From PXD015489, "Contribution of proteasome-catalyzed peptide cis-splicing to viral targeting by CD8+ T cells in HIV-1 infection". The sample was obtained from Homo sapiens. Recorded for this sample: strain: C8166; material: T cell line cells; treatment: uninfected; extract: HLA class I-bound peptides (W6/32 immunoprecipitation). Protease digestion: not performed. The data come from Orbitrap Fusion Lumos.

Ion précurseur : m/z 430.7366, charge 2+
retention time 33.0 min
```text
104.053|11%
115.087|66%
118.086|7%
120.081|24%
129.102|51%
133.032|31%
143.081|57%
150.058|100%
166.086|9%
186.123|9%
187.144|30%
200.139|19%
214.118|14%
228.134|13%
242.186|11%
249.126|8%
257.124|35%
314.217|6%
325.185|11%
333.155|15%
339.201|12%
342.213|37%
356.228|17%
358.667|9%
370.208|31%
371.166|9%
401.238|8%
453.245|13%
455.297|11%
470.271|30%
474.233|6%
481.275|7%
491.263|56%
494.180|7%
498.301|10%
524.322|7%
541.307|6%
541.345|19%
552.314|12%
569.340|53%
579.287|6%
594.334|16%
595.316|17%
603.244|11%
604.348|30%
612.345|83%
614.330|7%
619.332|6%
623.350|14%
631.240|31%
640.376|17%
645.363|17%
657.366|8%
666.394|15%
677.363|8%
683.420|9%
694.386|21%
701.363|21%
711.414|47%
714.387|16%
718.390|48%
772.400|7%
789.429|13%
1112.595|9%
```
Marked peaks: 150.058 [y1] | 249.126 [y2] | 491.263 [y4] | 604.348 [y5] | 718.390 [y6] | 789.429 [y7] | 143.081 [b2] | 257.124 [b3] | 370.208 [b4] | 498.301 [b5] | 612.345 [b6] | 711.414 [b7] | 474.233 [y4-NH3] | 701.363 [y6-NH3] | 772.400 [y7-NH3] | 481.275 [b5-NH3] | 594.334 [b6-H2O] | 595.316 [b6-NH3] | 694.386 [b7-NH3] | 115.087 [a2] | 342.213 [a4] | 683.420 [a7] | 186.123 [int(NV-CO)] | 200.139 [int(NL-CO)] | 214.118 [int(NV)] | 228.134 [int(NL)] | 242.186 [int(LK)] | 356.228 [int(NLK)] | 455.297 [int(LKNV)] | 470.271 [int(NLKN)] | 104.053 [immonium M]
Possible identities:
  AANLKNVM, probability 99%
Mods: none | Formula: C36H65N11O11S | Calculated monoisotopic mass: 859.4586 Da | Protein's organism: Homo sapiens | Neutral mass: 859.459 Da | Order not shown by the fragments: none